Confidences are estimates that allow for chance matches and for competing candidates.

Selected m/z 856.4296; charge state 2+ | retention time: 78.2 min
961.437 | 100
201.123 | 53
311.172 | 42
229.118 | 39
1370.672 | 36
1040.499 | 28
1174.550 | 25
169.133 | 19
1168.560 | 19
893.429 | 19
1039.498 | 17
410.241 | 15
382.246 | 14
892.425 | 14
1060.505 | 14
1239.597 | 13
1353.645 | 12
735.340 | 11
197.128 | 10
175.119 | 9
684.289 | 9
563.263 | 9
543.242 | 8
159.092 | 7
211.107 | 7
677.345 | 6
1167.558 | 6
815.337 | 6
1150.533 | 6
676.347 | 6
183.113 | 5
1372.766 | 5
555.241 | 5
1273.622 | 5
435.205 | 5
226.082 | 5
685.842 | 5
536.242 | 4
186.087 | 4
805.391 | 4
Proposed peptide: EVIPVNVPEAQEEMK - 99%
Chemical formula: C74H122N18O26S
Calculated mass: 1710.8498 Da
Explained intensity: 65%
Taxon: Homo sapiens
What each peak is: 536.242 is y4 | 735.340 is y6 | 961.437 is y8 | 1060.505 is y9 | 1174.550 is y10 | 1273.622 is y11 | 1370.672 is y12 | 685.842 is y12++ | 229.118 is b2 | 1353.645 is y12-NH3 | 211.107 is b2-H2O | 201.123 is a2 | 169.133 is internal-PV-CO | 197.128 is internal-PV | 311.172 is internal-PVN | 410.241 is internal-PVNV | 555.241 is internal-PEAQE | 684.289 is internal-PEAQEE
Further peaks fit a co-eluting peptide: DLENAQFSEIQMER/2 at m/z 855.39, with 175.119 is y1 | 435.205 is y3 | 543.242 is b5 | 563.263 is y4 | 676.347 is y5 | 805.391 is y6 | 892.425 is y7 | 1039.498 is y8 | 1167.558 is y9

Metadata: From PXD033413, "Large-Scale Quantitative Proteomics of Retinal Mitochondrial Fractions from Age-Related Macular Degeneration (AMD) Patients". Sample source (organism): Homo sapiens. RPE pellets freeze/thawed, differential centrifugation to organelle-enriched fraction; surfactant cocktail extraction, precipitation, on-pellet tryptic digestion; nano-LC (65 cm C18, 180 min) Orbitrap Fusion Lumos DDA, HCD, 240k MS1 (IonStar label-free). Sample details: material: retinal pigment epithelium, organelle-enriched fraction; clinical group: early AMD (Minnesota Grading System stage 2). Digestion enzyme: trypsin. MS/MS acquired on Orbitrap Fusion Lumos.